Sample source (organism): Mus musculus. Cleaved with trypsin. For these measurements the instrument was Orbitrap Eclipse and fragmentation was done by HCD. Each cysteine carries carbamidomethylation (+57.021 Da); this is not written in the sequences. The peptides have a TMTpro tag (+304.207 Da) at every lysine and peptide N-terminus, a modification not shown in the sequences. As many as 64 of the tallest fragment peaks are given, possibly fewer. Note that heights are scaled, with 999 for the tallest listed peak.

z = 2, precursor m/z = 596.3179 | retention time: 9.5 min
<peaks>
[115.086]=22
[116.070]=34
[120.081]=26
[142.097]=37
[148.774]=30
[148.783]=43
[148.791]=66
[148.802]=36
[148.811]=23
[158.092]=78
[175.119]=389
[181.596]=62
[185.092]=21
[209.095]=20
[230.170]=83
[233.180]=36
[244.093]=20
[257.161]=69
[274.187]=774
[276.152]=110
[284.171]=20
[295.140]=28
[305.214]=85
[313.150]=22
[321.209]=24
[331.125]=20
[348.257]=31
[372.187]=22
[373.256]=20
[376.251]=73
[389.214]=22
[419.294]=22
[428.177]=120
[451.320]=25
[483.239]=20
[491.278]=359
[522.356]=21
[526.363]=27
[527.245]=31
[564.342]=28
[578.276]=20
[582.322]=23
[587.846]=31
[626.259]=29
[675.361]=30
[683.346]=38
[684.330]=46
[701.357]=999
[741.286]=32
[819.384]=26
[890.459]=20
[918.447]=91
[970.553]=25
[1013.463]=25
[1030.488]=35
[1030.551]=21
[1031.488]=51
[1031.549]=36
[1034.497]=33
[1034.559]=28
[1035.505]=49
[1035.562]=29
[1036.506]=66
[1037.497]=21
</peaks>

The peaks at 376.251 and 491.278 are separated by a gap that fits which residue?
Peak-to-peak difference 115.027; matches aspartate (D), residue mass 115.027.

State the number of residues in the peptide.
8 residues.

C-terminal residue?
Arginine [R].

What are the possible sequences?
1. ADPSQDVR	firm

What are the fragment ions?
{"158.092": "y1-NH3", "175.119": "y1", "185.092": "PS internal", "244.093": "QD internal", "257.161": "y2-NH3", "274.187": "y2", "295.140": "PSQ-H2O internal", "305.214": "cleaved tag", "313.150": "PSQ internal", "331.125": "SQD internal", "348.257": "a1", "372.187": "y3-NH3", "376.251": "b1", "389.214": "y3", "428.177": "DPSQ internal", "491.278": "b2", "527.245": "PSQDV internal", "675.361": "b4", "683.346": "y6-H2O", "684.330": "y6-NH3", "701.357": "y6", "918.447": "b6"}

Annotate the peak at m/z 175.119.
Peak at m/z 175.119, assigned y1: the last residue (R), charge 1+.

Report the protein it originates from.
Collagen alpha-1(VI) chain (Col6a1, Q04857), residues 862 to 869.

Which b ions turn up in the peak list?
b1, b2, b4 and b6.

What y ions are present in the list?
y1, y2, y3 and y6.